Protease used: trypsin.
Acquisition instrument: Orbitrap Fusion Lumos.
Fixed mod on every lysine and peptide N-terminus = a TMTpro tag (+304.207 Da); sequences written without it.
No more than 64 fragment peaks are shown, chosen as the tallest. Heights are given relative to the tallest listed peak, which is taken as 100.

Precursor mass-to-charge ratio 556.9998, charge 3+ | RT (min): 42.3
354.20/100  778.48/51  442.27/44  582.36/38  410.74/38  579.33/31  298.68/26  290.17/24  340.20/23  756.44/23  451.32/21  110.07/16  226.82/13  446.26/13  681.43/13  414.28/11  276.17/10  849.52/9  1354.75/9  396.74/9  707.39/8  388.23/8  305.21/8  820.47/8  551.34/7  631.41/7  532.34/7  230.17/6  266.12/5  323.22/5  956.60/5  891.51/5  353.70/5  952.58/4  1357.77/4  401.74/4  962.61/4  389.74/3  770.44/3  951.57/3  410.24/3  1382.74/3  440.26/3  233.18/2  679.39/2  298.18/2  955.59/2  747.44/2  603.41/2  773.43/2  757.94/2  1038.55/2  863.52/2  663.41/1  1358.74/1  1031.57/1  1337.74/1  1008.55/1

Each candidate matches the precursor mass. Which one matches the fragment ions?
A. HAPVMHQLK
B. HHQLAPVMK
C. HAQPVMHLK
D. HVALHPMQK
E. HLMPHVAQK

B
Matched b and y ion counts: 2 for A, 16 for B, 2 for C, 2 for D and 2 for E.

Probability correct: 0.99
Fragment matches:
* 110.07 = imm(H)
* 266.12 = int HQ
* 290.17 = b_2^2+
* 305.21 = tag ion
* 354.20 = b_3^2+
* 389.74 = y_4^2+
* 401.74 = b_4-H2O^2+
* 410.24 = int QLAP
* 410.74 = b_4^2+
* 414.28 = a_1
* 442.27 = b_1
* 446.26 = b_5^2+
* 451.32 = y_1
* 551.34 = a_2
* 579.33 = b_2
* 582.36 = y_2
* 679.39 = a_3
* 681.43 = y_3
* 707.39 = b_3
* 778.48 = y_4
* 820.47 = b_4
* 849.52 = y_5
* 863.52 = a_5
* 891.51 = b_5
* 962.61 = y_6